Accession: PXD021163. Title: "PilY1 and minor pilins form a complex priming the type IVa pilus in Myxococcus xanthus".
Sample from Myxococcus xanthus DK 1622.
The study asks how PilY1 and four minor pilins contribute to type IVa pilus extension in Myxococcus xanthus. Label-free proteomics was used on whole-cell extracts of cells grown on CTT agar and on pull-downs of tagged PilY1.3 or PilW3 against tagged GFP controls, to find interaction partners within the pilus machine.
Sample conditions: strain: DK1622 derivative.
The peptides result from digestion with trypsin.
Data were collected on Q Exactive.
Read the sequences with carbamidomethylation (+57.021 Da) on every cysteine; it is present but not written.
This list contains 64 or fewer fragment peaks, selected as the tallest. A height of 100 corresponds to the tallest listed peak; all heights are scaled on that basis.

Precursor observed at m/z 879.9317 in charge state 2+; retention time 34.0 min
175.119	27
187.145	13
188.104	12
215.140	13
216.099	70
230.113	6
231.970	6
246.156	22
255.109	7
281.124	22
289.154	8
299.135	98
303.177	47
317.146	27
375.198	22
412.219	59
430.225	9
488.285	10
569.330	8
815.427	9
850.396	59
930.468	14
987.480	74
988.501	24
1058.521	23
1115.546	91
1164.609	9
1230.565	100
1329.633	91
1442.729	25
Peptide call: NTTIVDGAGGQQEIEAR
Est. probability: 99%
Mods: none
Molecular formula: C71H119N23O29
Monoisotopic mass: 1757.8544 Da
Share of listed intensity explained: 80%
Bonds covered: 12 of 16
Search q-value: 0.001
Taxon: Myxococcus xanthus
Termini: one end was not made by the enzyme
Order not fixed by the main ion series: N1-T2, G10-E13
Peak identities: y1 (175.119); int TI-CO (187.145); a2 (188.104); int TI (215.140); b2 (216.099); y2 (246.156); a3 (289.154); b3-H2O (299.135); b3 (317.146); y3 (375.198); b4-H2O (412.219); b4 (430.225); y4 (488.285); y8 (930.468); y9 (987.480); y10 (1058.521); y11 (1115.546); y12 (1230.565); y13 (1329.633); y14 (1442.729)